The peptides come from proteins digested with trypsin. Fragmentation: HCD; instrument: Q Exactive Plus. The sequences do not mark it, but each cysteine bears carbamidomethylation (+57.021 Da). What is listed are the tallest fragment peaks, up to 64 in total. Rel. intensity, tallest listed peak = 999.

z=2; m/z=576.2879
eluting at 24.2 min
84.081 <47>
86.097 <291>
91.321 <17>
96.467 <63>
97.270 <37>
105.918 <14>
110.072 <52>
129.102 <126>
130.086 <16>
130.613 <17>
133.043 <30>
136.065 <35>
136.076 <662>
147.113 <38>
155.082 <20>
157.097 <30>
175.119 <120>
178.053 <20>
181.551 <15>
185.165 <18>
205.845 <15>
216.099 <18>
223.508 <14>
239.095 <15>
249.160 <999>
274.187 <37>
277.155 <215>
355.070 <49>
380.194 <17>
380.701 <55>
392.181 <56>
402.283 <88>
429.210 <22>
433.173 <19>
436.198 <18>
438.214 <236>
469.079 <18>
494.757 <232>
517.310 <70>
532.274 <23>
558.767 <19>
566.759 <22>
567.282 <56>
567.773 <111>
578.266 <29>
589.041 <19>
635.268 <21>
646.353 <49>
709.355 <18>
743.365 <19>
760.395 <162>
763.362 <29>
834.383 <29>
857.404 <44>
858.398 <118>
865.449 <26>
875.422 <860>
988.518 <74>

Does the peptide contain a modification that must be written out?
Nope.

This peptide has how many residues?
9 residues.

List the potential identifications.
1. YIDNEDKVR (prob. 99%)

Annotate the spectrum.
mz,ion
84.081,imm K-NH3
86.097,imm L/I
136.076,imm Y
175.119,y1
249.160,a2
274.187,y2
277.155,b2
380.701,y6 2+
392.181,b3
402.283,y3
429.210,y7-H2O 2+
438.214,y7 2+
494.757,y8 2+
517.310,y4
567.282,p-H2O 2+
567.773,p-NH3 2+
635.268,b5
646.353,y5
743.365,y6-NH3
760.395,y6
857.404,y7-H2O
858.398,y7-NH3
875.422,y7